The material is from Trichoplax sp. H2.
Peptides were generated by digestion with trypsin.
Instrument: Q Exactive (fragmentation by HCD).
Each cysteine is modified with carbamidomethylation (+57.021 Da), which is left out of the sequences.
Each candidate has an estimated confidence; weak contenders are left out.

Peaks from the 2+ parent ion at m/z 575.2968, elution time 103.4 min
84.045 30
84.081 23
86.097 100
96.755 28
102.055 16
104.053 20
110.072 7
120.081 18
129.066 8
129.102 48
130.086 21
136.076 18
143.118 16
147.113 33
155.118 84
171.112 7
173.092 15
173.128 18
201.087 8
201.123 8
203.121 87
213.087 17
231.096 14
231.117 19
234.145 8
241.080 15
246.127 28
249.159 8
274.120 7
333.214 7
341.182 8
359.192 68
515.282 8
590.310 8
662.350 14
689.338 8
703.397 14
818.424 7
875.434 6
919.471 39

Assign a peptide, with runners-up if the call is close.
VMTDIQEVSK - firm, 99%

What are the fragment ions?
y1 147.11, y2 234.15, y3 333.21, y5 590.31, y6 703.40, y7 818.42, y8 919.47, b2 231.12, y1-H2O 129.10, y1-NH3 130.09, a2 203.12, immonium E-H2O 84.05, immonium K-NH3 84.08, immonium L/I 86.10, immonium E 102.06, immonium M 104.05

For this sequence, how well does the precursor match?
The m/z calculates to 575.2946, so the error is +3.8 ppm.

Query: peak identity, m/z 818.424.
m/z 818.424 is labelled y7, which refers to the last 7 residues (DIQEVSK), charge 1+.

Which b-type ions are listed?
b2.